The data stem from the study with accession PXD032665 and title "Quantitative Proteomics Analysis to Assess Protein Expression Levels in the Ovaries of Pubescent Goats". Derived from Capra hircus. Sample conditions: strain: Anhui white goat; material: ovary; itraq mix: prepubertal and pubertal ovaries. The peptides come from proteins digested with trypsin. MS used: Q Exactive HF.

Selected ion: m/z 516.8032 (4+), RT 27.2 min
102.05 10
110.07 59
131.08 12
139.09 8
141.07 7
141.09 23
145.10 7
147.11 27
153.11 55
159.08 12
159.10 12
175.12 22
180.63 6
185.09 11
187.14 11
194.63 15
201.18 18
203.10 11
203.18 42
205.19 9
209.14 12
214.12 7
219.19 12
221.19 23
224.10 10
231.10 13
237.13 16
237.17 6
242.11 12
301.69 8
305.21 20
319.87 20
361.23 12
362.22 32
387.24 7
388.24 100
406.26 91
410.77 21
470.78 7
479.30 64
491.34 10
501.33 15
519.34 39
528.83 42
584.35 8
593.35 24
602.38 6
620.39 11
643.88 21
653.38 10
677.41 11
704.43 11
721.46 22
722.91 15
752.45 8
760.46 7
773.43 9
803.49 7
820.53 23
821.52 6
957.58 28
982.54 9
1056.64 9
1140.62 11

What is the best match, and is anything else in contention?
(itraq8)-TLTGTTEVHVNK(itraq8)R - near certain

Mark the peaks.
[(102.05, "imm E"), (110.07, "imm H"), (131.08, "TG-CO internal"), (141.07, "TG-H2O internal"), (159.08, "TG internal"), (175.12, "y1+"), (185.09, "TT-H2O internal"), (203.10, "TT internal"), (209.14, "VH-CO internal"), (214.12, "VN internal"), (231.10, "TE internal"), (237.13, "VH internal"), (319.87, "y5+++"), (361.23, "y3++"), (406.26, "b1+"), (410.77, "y4++"), (470.78, "y5-NH3++"), (479.30, "y5++"), (491.34, "a2+"), (501.33, "b2-H2O+"), (519.34, "b2+"), (528.83, "y6++"), (593.35, "y7++"), (602.38, "b3-H2O+"), (620.39, "b3+"), (643.88, "y8++"), (677.41, "b4+"), (704.43, "y3-NH3+"), (721.46, "y3+"), (722.91, "y10++"), (773.43, "y11++"), (803.49, "y4-NH3+"), (820.53, "y4+"), (957.58, "y5+"), (1056.64, "y6+")]